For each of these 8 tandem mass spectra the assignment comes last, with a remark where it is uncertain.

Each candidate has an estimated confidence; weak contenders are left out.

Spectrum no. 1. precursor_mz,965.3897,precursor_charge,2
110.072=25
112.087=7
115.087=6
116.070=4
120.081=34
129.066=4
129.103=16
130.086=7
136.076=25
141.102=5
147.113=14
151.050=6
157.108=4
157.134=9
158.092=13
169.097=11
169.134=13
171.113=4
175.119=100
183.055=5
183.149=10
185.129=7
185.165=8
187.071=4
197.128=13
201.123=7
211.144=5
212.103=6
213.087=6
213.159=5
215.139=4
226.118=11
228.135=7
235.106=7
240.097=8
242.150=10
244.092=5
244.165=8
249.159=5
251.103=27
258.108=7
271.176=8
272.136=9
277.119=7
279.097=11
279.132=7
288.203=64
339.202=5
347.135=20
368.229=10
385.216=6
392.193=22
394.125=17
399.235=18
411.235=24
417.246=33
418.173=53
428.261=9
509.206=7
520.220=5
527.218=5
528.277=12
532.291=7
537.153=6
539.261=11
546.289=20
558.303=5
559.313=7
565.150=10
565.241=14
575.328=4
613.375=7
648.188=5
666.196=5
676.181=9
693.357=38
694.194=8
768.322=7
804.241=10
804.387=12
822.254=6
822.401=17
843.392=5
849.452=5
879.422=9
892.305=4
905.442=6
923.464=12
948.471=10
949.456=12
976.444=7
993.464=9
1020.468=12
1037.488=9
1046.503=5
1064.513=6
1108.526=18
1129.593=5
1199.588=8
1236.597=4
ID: DYDFEQANTEFEELR and an aluminium ion in place of three protons (+23.958 Da), position not fixed by the fragments (90%)
Identified fragments: y1 at 175.119 | y2 at 288.203 | y3 at 417.246 | y4 at 546.289 | y5 at 693.357 | y6 at 822.401 | y8 at 1037.488 | y9 at 1108.526 | y10 at 1236.597 | b2 at 279.097 | b4 at 565.150 | b5 at 694.194 | b6 at 822.254 | y1-H2O at 157.108 | y1-NH3 at 158.092 | y2-NH3 at 271.176 | y3-H2O at 399.235 | y4-H2O at 528.277 | y6-H2O at 804.387 | y7-H2O at 905.442 | y8-NH3 at 1020.468 | b5-H2O at 676.181 | b6-H2O at 804.241 | a2 at 251.103 | a4 at 537.153 | a5 at 666.196 | internal-EQ-H2O at 240.097 | internal-EQ at 258.108 | internal-FE at 277.119 | Imm-R-NH3 at 112.087 | Imm-F at 120.081 | Imm-Y at 136.076

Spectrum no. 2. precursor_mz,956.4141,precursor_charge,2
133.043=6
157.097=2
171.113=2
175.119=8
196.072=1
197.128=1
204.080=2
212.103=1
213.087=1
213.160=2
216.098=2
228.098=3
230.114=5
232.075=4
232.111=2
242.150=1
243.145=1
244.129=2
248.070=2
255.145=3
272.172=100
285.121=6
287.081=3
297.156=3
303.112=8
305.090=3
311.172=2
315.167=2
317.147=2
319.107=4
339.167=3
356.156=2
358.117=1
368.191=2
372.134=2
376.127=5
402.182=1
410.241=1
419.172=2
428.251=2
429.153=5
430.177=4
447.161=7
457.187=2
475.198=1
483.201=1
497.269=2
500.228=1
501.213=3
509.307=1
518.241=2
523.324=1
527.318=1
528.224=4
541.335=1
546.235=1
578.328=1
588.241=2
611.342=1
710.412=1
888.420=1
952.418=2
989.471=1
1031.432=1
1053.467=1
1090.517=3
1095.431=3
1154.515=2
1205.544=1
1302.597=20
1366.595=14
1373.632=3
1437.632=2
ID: VGSC(+57.02)AAPDTTSLM(+15.99)W(+31.99)DPR (85%)
Matched intensity: 71%
Identified fragments: y1 at 175.119 | y2 at 272.172 | y7 at 952.418 | y8 at 1053.467 | y9 at 1154.515 | y11 at 1366.595 | y12 at 1437.632 | b2 at 157.097 | b3 at 244.129 | b5 at 475.198 | b6 at 546.235 | y2-NH3 at 255.145 | y4-NH3 at 588.241 | y7-CH4SO at 888.420 | y8-CH4SO at 989.471 | y9-CH4SO at 1090.517 | y10-CH4SO at 1205.544 | y11-CH4SO at 1302.597 | y12-CH4SO at 1373.632 | b5-H2O at 457.187 | b6-H2O at 528.224 | a6 at 518.241 | internal-C(+57.02)A-CO at 204.080 | internal-PD at 213.087 | internal-C(+57.02)A at 232.075 | internal-SC(+57.02) at 248.070 | internal-GSC(+57.02)-H2O at 287.081 | internal-C(+57.02)AA at 303.112 | internal-GSC(+57.02) at 305.090 | internal-SC(+57.02)A at 319.107 | internal-GSC(+57.02)A at 376.127 | Imm-C(cam) at 133.043

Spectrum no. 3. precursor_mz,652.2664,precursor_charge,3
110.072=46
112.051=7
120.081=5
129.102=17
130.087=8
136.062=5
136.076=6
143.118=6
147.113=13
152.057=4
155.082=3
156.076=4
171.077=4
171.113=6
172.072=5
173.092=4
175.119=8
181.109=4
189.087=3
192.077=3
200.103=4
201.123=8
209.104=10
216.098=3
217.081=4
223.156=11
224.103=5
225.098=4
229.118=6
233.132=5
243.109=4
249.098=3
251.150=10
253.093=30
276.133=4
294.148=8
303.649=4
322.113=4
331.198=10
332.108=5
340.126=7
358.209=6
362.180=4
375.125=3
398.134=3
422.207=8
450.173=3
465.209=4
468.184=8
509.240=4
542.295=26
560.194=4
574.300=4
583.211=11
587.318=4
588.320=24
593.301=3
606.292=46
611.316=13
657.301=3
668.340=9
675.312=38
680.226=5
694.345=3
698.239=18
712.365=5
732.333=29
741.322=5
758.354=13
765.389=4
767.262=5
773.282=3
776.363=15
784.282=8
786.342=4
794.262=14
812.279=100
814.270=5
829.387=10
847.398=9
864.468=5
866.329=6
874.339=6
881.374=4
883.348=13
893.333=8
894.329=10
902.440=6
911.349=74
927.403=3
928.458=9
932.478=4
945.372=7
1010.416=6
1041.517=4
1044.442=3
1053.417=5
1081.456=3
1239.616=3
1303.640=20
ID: DHSQDDNVVATS(+79.97)PSGAM(+15.99)K (98%)
Matched intensity: 61%
Identified fragments: y1 at 147.113 | y2 at 294.148 | y4 at 422.207 | y5 at 509.240 | y6 at 606.292 | y6^2+ at 303.649 | y8 at 874.339 | y9 at 945.372 | y10 at 1044.442 | b2 at 253.093 | b3 at 340.126 | b4 at 468.184 | b5 at 583.211 | b6 at 698.239 | b7 at 812.279 | b8 at 911.349 | b9 at 1010.416 | b10 at 1081.456 | y1-H2O at 129.102 | y1-NH3 at 130.087 | y4-CH4SO at 358.209 | y6-CH4SO at 542.295 | y7-H3PO4 at 675.312 | y8-H3PO4 at 776.363 | y9-H3PO4 at 847.398 | y9-CH4SO at 881.374 | b3-H2O at 322.113 | b4-H2O at 450.173 | b6-H2O at 680.226 | b7-NH3^2+ at 398.134 | b8-H2O at 893.333 | b8-NH3 at 894.329 | a2 at 225.098 | a7 at 784.282 | a8 at 883.348 | internal-VA-CO at 143.118 | internal-AT-H2O at 155.082 | internal-VA at 171.113 | internal-AT at 173.092 | internal-SQ at 216.098 | Imm-H at 110.072

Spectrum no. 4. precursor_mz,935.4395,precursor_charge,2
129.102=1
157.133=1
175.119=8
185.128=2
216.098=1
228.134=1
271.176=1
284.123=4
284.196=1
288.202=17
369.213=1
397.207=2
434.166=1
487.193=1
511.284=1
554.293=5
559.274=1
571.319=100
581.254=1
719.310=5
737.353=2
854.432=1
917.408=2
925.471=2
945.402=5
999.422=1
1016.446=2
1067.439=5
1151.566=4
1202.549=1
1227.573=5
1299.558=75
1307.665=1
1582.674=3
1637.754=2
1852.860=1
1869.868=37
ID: SQW(+31.99)ERPEAPADPGEIR (90%)
Matched intensity: 92%
Identified fragments: y1 at 175.119 | y2 at 288.202 | y5 at 571.319 | y8 at 854.432 | y9 at 925.471 | y11 at 1151.566 | y12 at 1307.665 | b2 at 216.098 | b3 at 434.166 | b5 at 719.310 | b7 at 945.402 | b8 at 1016.446 | b11 at 1299.558 | b14 at 1582.674 | y2-NH3 at 271.176 | y5-NH3 at 554.293 | y14-NH3 at 1637.754 | b8-NH3 at 999.422 | a7 at 917.408 | precursor at 1869.868 | internal-PAD at 284.123 | internal-PGEI at 397.207 | internal-PEAPAD at 581.254

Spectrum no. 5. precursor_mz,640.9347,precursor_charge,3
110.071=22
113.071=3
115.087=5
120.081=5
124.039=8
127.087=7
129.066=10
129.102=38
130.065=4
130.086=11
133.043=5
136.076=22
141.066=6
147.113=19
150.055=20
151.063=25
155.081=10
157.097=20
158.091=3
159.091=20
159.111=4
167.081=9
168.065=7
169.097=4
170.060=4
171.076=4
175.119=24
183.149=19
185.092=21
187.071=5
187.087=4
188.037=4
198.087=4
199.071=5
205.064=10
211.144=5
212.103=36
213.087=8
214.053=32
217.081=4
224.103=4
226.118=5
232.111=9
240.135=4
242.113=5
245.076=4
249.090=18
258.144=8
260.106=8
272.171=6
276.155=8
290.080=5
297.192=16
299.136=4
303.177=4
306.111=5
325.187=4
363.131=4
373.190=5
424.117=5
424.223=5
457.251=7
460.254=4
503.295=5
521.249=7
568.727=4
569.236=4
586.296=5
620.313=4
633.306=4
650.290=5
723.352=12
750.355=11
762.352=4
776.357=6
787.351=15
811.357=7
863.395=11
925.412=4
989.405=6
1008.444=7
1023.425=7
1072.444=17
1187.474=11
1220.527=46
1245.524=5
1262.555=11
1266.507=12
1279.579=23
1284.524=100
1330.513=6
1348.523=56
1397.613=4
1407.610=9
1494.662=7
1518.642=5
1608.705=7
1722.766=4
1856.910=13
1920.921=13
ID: TM(+15.99)GGPLPDM(+31.99)SDHEAMQR (20%); or TM(+15.99)GGPLPDMSDHEAM(+31.99)QR (10%); or TMGGPLPDM(+31.99)SDHEAM(+15.99)QR (5%)
Identified fragments (top candidate): y1 at 175.119 | y2 at 303.177 | y9^2+ at 568.727 | y11 at 1348.523 | b2 at 249.090 | b3 at 306.111 | b4 at 363.131 | y1-NH3 at 158.091 | y11-H2O at 1330.513 | b2-CH4SO at 185.092 | b3-CH4SO at 242.113 | b4-CH4SO at 299.136 | Imm-H at 110.071

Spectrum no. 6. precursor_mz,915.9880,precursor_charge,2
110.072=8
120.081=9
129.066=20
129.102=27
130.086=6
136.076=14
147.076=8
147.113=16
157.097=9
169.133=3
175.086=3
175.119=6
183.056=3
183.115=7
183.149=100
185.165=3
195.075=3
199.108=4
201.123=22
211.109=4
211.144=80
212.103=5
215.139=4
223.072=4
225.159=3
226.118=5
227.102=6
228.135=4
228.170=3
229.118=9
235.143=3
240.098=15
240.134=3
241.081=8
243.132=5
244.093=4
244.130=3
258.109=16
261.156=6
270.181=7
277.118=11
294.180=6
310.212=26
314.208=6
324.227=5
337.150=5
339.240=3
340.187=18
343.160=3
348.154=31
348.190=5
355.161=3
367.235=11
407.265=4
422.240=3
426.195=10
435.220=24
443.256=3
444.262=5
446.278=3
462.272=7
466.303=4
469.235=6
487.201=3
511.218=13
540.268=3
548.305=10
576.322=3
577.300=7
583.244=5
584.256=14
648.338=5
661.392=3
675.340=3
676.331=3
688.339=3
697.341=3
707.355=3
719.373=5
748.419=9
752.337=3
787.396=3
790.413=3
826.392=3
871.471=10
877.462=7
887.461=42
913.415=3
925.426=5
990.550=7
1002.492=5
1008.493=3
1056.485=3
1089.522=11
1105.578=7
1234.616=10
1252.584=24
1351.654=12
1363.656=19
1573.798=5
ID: GVLPIVYSDPAAADW(+15.99)LK (75%)
Identified fragments: y1 at 147.113 | y3 at 462.272 | y4 at 577.300 | y5 at 648.338 | y6 at 719.373 | y7 at 790.413 | y8 at 887.461 | y9 at 1002.492 | y10 at 1089.522 | y11 at 1252.584 | y12 at 1351.654 | y12^2+ at 676.331 | b2 at 157.097 | b3 at 270.181 | b4 at 367.235 | y1-NH3 at 130.086 | y3-H2O at 444.262 | a2 at 129.102 | a4 at 339.240 | internal-PAA at 240.134 | internal-AAD at 258.109 | internal-VLP at 310.212 | internal-LPI at 324.227 | internal-DPAA at 355.161 | internal-PIVYSD at 675.340 | Imm-Y at 136.076

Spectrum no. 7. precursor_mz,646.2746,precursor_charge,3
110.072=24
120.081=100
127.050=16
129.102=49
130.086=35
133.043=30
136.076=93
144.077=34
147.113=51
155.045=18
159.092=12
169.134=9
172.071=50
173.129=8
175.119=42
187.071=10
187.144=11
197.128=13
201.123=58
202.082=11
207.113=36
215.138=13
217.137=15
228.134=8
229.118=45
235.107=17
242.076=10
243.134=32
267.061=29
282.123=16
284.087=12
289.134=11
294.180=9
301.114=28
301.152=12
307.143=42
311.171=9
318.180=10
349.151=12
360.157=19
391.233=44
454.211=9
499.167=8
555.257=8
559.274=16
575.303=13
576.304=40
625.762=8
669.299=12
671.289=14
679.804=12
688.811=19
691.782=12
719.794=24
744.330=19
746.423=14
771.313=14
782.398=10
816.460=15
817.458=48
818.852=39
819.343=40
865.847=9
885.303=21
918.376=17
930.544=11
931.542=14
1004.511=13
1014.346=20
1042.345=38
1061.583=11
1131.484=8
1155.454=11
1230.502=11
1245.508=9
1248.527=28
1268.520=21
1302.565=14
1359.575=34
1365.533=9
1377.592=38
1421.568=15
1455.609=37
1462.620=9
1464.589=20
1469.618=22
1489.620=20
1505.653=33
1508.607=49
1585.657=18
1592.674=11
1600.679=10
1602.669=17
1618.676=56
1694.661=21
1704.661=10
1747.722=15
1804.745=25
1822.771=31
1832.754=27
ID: NGEMELNSELLNTFC(+57.02)K and a calcium ion in place of two protons (+37.947 Da), position not fixed by the fragments (90%)
Identified fragments: y1 at 147.113 | y2 at 307.143 | y3 at 454.211 | y4 at 555.257 | y5 at 669.299 | y6 at 782.398 | y12 at 1505.653 | y13^2+ at 818.852 | y15 at 1822.771 | b2 at 172.071 | b3 at 301.114 | b9 at 1042.345 | b11 at 1268.520 | y1-H2O at 129.102 | y1-NH3 at 130.086 | y2-H2O at 289.134 | y12-H2O^2+ at 744.330 | y13-H2O at 1618.676 | y14-H2O at 1747.722 | y15-H2O at 1804.745 | b2-NH3 at 155.045 | b3-NH3 at 284.087 | b12-NH3 at 1365.533 | a2 at 144.077 | a9 at 1014.346 | Imm-F at 120.081 | Imm-C(cam) at 133.043

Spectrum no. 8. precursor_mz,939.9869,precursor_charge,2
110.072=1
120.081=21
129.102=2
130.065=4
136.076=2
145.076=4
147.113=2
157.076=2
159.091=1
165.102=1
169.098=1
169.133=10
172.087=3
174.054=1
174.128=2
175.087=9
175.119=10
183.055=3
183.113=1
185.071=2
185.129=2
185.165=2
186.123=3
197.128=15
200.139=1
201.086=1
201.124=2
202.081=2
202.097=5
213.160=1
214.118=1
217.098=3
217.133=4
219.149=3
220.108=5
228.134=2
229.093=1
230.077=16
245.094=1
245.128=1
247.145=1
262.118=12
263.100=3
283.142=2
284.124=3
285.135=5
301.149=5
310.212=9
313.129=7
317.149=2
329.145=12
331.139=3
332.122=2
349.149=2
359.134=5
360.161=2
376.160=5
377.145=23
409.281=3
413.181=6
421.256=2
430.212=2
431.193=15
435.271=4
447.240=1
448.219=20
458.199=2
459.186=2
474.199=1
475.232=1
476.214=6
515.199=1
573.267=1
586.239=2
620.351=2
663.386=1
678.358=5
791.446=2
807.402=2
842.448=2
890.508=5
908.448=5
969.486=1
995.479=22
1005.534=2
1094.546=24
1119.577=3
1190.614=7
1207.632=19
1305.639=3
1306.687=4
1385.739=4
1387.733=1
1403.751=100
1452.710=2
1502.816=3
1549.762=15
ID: FNN(+0.98)VPVIVSTENEFIR (65%); or FN(+0.98)NVPVIVSTENEFIR (30%)
Identified fragments (top candidate): y1 at 175.119 | y3 at 435.271 | y5 at 678.358 | y6 at 807.402 | y7 at 908.448 | y8 at 995.479 | y9 at 1094.546 | y10 at 1207.632 | y12 at 1403.751 | y13 at 1502.816 | b2 at 262.118 | b3 at 377.145 | b4 at 476.214 | b5 at 573.267 | y10-NH3 at 1190.614 | y12-H2O at 1385.739 | b2-NH3 at 245.094 | b3-H2O at 359.134 | b4-H2O at 458.199 | b4-NH3 at 459.186 | a3 at 349.149 | a4 at 448.219 | internal-VP-CO at 169.133 | internal-VI-CO at 185.165 | internal-VP at 197.128 | internal-NN(+0.98)-CO at 202.081 | internal-VI at 213.160 | internal-NN(+0.98) at 230.077 | internal-PVI at 310.212 | internal-NN(+0.98)V at 329.145 | internal-VPVI at 409.281 | Imm-F at 120.081

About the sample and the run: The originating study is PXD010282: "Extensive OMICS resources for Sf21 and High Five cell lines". The study covers Spodoptera frugiperda and Trichoplusia ni. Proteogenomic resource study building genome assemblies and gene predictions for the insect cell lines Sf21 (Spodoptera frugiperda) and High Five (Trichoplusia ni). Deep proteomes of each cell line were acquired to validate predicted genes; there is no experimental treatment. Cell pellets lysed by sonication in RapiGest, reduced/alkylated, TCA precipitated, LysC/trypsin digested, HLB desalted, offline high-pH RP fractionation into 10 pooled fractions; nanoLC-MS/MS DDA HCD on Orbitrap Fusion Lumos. Peptides were produced with trypsin as the protease. Note that fragments of known charge are reported as if singly charged.